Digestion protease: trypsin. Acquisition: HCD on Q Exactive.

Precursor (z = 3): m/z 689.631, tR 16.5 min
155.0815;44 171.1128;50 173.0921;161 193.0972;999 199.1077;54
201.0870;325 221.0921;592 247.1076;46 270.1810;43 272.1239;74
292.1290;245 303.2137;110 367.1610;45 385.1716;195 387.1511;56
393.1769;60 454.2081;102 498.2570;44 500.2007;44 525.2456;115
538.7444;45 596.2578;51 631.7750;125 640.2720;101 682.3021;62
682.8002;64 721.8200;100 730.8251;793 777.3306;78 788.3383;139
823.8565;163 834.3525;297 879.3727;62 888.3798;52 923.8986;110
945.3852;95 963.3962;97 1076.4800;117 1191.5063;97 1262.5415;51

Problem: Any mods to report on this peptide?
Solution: Yes. To report: trioxidation on C17.

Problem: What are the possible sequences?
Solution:
- GYAEADPTADIEGHDAC(triox)RK, probability 0.90

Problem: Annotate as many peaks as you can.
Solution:
y2 +RK: 303.2137
y3 +C(triox): 454.2081
y4 +A: 525.2456
y5 +D: 640.2720
y6 +H: 777.3306
y7 +G: 834.3525
y8 +E: 963.3962
y9 +I: 1076.4800
y9^2: 538.7444
y10 +D: 1191.5063
y10^2: 596.2578
y11 +A: 1262.5415
y11^2: 631.7750
y12^2 +T: 682.3021
y13^2 +P: 730.8251
y14^2 +D: 788.3383
y15^2 +A: 823.8565
y16^2 +E: 888.3798
y17^2 +A: 923.8986
b2 +GY: 221.0921
b3 +A: 292.1290
y8-H2O: 945.3852
y13-H2O^2: 721.8200
y16-H2O^2: 879.3727
a2: 193.0972
int(TA-H2O): 155.0815
int(PT-CO): 171.1128
int(TA): 173.0921
int(PT): 199.1077
int(AE): 201.0870
int(AEA): 272.1239
int(ADPT): 385.1716
int(AEAD): 387.1511
int(PTADI): 498.2570
y12^2 M+1: 682.8002

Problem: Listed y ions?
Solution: y2, y3, y4, y5, y6, y7, y8, y9, y10, y11, y12, y13, y14, y15, y16 and y17.